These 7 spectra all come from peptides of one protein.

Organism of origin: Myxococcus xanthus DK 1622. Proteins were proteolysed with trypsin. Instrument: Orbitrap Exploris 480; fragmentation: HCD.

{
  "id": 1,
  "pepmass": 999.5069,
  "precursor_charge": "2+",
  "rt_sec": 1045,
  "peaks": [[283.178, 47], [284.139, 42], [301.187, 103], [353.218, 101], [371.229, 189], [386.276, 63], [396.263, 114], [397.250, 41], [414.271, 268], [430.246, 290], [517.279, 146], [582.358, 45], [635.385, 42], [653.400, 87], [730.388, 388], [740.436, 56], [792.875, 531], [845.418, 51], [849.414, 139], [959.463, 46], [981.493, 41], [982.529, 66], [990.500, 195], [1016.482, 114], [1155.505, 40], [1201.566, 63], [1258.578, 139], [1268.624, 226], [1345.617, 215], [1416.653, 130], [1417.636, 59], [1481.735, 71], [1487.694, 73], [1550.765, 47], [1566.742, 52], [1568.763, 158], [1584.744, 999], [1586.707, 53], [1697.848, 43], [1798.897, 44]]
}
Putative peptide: AKTLPAASGGQGGGN(+0.98)GGVSPWK, probability 0.99
Interpreted peaks:
ion	m/z
y18	1584.744
y18++	792.875
y7	730.388
y3	430.246
b4	414.271
b15	1268.624
y15	1345.617
precursor-H2O++	990.500
b19	1568.763
y4	517.279
y14	1258.578
y19++	849.414
y16	1416.653
b4-H2O	396.263
y11	1016.482
b3	301.187
LPAA internal	353.218
b7	653.400
y17	1487.694
b18	1481.735
b11	982.529
y13	1201.566
a4	386.276
b8	740.436
y18-H2O	1566.742
y8	845.418
b19-H2O	1550.765
b3-H2O	283.178
y10	959.463
b6	582.358
y20	1798.897
y19	1697.848
b7-H2O	635.385
PW internal	284.139
b4-NH3	397.250

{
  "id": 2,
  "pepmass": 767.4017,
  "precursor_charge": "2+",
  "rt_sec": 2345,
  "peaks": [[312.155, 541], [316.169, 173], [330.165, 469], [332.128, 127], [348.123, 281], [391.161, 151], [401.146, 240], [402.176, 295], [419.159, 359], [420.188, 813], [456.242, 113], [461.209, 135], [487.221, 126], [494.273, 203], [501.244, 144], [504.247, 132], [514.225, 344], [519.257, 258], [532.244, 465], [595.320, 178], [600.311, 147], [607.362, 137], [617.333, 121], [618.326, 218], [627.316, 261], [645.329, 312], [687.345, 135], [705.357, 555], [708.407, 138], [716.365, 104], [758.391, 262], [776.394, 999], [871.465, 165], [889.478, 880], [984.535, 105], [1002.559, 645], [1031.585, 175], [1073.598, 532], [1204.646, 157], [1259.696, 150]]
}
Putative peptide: LSEMALLASVVHTY, probability 0.99
Interpreted peaks:
ion	m/z
y7	776.394
y8	889.478
y3	420.188
y9	1002.559
y6	705.357
b3-H2O	312.155
y10	1073.598
b3	330.165
b5	532.244
SEMA internal	419.159
b6	645.329
y3-H2O	402.176
SEM internal	348.123
precursor-H2O++	758.391
b6-H2O	627.316
y4	519.257
y5	618.326
MAL internal	316.169
y8-H2O	871.465
y11	1204.646
y5-H2O	600.311
y4-H2O	501.244
y6-H2O	687.345
b4	461.209
a5	504.247
EMA internal	332.128
b12-H2O++	617.333

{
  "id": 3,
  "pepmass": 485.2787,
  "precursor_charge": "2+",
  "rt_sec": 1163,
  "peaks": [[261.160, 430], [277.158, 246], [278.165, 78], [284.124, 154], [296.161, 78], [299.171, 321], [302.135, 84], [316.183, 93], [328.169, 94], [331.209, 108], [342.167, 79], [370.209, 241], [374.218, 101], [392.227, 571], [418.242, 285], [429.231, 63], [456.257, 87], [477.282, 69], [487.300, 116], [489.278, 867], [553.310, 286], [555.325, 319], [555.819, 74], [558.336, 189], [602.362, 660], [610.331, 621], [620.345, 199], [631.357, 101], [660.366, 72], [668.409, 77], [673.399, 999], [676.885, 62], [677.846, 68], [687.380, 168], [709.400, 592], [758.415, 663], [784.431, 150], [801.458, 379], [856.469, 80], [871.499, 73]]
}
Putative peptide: IFVGPPPSR, probability 0.99
Interpreted peaks:
ion	m/z
y6	610.331
y7	709.400
b2	261.160
y5	553.310
y5++	277.158
y4	456.257
y8	856.469

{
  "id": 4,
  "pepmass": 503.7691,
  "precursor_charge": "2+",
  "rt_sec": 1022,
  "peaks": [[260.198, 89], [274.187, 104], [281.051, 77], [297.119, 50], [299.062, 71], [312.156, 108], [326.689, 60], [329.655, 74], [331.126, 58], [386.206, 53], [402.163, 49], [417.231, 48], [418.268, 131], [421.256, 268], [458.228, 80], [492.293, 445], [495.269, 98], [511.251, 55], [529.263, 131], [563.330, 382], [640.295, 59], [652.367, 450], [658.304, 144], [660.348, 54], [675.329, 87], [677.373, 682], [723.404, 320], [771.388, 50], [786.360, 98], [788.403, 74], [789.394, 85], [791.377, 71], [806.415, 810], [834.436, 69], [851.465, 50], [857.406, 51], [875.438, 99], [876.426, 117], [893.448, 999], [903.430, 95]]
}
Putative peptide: LSENAAFVR, probability 0.99
Interpreted peaks:
ion	m/z
y8	893.448
y7	806.415
y6	677.373
y4	492.293
y5	563.330
y3	421.256
y8-NH3	876.426
b3-H2O	312.156
y2	274.187
y8-H2O	875.438
y7-NH3	789.394
y7-H2O	788.403
SEN internal	331.126
y6-NH3	660.348
SENA internal	402.163

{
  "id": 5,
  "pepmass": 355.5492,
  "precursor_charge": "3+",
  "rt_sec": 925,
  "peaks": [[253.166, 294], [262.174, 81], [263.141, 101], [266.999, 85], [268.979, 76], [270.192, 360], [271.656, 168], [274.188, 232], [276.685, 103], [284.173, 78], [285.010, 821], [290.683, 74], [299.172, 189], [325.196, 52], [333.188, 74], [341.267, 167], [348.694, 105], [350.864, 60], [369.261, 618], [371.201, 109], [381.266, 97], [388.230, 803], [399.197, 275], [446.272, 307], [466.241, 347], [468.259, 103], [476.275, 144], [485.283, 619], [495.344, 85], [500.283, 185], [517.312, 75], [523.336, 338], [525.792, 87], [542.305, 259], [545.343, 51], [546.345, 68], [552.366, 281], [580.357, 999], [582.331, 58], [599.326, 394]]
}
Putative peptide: LRVPGGPNVR, probability 0.99
Interpreted peaks:
ion	m/z
b6	580.357
y3	388.230
y4	485.283
b3	369.261
y6	599.326
b2	270.192
b5	523.336
b2-NH3	253.166
a6	552.366
y5	542.305
y2	274.188
y5++	271.656
a3	341.267
y9++	476.275
y3-NH3	371.201
y7++	348.694
y4-NH3	468.259
y5-NH3++	263.141
a5	495.344
b5++	262.174
b6++	290.683

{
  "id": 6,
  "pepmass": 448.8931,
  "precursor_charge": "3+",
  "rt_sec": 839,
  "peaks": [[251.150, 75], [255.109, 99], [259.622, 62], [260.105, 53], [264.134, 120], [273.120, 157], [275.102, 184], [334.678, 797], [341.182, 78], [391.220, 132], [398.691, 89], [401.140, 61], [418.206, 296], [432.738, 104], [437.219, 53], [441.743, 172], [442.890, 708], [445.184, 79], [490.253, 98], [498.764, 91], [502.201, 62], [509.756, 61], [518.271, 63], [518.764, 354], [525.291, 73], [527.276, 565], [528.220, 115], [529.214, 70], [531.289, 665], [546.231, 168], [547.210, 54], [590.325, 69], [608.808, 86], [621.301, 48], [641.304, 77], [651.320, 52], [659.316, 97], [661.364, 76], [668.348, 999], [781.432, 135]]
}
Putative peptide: QYGNTIHLNER, probability 0.99
Interpreted peaks:
ion	m/z
y5	668.348
y5++	334.678
precursor-H2O+++	442.890
y4	531.289
y9++	527.276
y9-NH3++	518.764
y3	418.206
b2-NH3	275.102
y7++	441.743
b5-H2O	546.231
GNT internal	273.120
y6	781.432
y6++	391.220
a2	264.134
y7-H2O++	432.738
GNT-H2O internal	255.109
y8-NH3++	490.253
b6-H2O	659.316
y8++	498.764
b7-H2O++	398.691
y10++	608.808
b4-H2O	445.184
IH internal	251.150
y9-H2O++	518.271
b5-NH3	547.210
y5-NH3	651.320

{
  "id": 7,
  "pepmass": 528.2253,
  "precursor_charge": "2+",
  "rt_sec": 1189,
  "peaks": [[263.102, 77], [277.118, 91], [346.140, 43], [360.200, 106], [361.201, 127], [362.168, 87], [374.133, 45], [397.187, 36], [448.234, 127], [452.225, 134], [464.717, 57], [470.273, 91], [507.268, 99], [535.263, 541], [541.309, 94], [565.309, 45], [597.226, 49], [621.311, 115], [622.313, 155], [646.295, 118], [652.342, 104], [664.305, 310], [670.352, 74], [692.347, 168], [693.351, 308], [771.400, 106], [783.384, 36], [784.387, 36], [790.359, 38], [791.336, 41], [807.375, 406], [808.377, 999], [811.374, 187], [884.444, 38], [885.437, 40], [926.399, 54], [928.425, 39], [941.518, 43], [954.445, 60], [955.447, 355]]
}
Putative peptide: EDFESSWR, probability 0.99
Interpreted peaks:
ion	m/z
y4	535.263
y5	664.305
y6	811.374
y2	361.201
y3	448.234
y5-H2O	646.295
y7	926.399
b3-H2O	374.133
y6-H2O++	397.187

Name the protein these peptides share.
Propionyl-CoA carboxylase, alpha subunit (pccA, Q1DDA2).

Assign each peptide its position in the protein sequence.
IFVGPPPSR (51-59), LSENAAFVR (87-95), EDFESSWR (177-184), QYGNTIHLNER (219-229), LRVPGGPNVR (359-368), LSEMALLASVVHTY (457-470), AKTLPAASGGQGGGNGGVSPWK (477-498).

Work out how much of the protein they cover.
83 of 505 residues (16%).